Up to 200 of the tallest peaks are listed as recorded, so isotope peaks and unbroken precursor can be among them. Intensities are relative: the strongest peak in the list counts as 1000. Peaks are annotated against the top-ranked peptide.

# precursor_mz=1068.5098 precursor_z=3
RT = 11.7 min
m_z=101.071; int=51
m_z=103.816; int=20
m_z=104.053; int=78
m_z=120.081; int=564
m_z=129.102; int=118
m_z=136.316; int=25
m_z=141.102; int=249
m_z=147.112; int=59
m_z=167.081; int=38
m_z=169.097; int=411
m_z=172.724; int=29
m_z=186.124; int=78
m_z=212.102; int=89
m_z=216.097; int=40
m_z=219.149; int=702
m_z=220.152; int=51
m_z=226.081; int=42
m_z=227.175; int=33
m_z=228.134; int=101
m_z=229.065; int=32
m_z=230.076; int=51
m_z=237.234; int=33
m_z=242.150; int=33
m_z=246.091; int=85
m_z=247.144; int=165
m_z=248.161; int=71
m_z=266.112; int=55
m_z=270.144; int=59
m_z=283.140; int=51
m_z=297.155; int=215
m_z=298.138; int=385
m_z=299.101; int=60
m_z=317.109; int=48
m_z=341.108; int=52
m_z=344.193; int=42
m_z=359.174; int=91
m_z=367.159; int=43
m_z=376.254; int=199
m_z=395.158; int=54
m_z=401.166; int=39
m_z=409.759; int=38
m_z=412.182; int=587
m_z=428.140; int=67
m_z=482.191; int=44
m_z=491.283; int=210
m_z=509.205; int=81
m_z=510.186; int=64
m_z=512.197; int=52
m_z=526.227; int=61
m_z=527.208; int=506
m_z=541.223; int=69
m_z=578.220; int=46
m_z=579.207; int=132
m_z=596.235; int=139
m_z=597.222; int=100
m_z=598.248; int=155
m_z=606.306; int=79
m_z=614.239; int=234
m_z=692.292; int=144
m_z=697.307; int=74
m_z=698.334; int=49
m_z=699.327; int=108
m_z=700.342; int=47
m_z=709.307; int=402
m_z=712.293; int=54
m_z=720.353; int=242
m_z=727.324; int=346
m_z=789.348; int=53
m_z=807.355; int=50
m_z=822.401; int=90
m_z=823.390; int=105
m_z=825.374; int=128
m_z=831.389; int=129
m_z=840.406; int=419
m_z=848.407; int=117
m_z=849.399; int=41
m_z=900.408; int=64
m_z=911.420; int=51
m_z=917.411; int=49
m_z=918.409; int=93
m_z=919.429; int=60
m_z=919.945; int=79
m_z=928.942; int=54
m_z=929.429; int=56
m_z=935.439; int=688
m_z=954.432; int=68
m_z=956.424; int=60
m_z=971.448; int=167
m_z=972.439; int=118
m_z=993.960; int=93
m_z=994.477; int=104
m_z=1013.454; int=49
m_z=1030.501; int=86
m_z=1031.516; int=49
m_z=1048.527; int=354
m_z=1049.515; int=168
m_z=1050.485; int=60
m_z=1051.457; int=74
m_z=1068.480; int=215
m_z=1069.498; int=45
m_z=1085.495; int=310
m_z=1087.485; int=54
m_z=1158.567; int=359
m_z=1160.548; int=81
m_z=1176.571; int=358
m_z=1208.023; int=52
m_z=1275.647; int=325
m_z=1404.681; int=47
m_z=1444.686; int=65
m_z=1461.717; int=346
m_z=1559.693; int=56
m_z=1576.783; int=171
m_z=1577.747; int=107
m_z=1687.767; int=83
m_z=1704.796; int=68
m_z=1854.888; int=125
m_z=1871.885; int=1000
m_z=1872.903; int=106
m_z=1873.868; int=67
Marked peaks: 147.112 y1 +K, 248.161 y2 +T, 376.254 y3 +K, 491.283 y4 +D, 606.306 y5 +D, 720.353 y6 +N, 848.407 y7 +Q, 935.439 y8 +S, 1048.527 y9 +L, 1176.571 y10 +Q, 1275.647 y11 +V, 1404.681 y12 +E, 1461.717 y13 +G, 1704.796 y15 +QD, 993.960 y18 2+ +NPA, 247.144 b2 +FV, 344.193 b3 +P, 129.102 y1-H2O, 831.389 y7-NH3, 917.411 y8-H2O, 918.409 y8-NH3, 1030.501 y9-H2O, 1158.567 y10-H2O, 1444.686 y13-NH3, 1559.693 y14-NH3, 1687.767 y15-NH3, 1854.888 y17-H2O, 1050.485 y19-H2O 2+, 956.424 b9-NH3, 219.149 a2, 283.140 int(NPA), 297.155 int(PAQ), 298.138 int(PAE), 317.109 int(NDS), 359.174 int(LMN), 401.166 int(DGEV), 412.182 int(PAEN), 527.208 int(PAEND), 598.248 int(PAQDGE), 614.239 int(PAENDS), 101.071 immonium Q, 104.053 immonium M, 120.081 immonium F, 220.152 a2 isotope
Interpretation: FVPAENDSILMNPAQDGEVQLSQNDDKTK 99%
Molecular formula: C135H215N37O51S
Theoretical neutral mass: 3202.5088 Da
Precursor mass error: -0.4 ppm
Matched intensity: 51%
Bonds covered: 17 of 28
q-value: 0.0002
Measured neutral mass: 3202.508 Da
Residues whose order the peaks leave open: F1-V2, A4-M11, N12-A14, Q15-D16

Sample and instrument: For digestion, trypsin was used. Which instrument? Orbitrap Fusion Lumos.